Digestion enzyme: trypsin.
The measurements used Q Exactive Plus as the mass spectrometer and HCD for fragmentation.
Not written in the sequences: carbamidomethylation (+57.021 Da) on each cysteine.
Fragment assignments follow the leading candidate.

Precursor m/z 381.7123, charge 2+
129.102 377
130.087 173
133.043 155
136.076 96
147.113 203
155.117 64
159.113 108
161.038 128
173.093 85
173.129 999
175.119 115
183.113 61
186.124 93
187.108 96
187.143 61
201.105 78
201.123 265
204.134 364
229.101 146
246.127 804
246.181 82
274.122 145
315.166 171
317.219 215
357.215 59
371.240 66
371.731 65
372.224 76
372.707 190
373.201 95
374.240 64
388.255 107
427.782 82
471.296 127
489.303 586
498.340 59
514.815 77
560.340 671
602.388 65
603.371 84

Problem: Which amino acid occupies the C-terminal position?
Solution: Lysine (K).

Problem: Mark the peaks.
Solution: 147.113: y1 +K; 204.134: y2 +G; 317.219: y3 +L; 388.255: y4 +A; 489.303: y5 +T; 602.388: y6 +I; 274.122: b2 +CI; 129.102: y1-H2O; 130.087: y1-NH3; 186.124: y2-H2O; 187.108: y2-NH3; 471.296: y5-H2O; 133.043: a1; 246.127: a2; 372.707: precursor-H2O²⁺; 373.201: precursor-NH3²⁺; 173.093: int TA

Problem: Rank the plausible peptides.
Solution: CITALGK - 99%

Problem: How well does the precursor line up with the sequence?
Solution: Against the calculated m/z of 381.7126, the error is -0.7 ppm.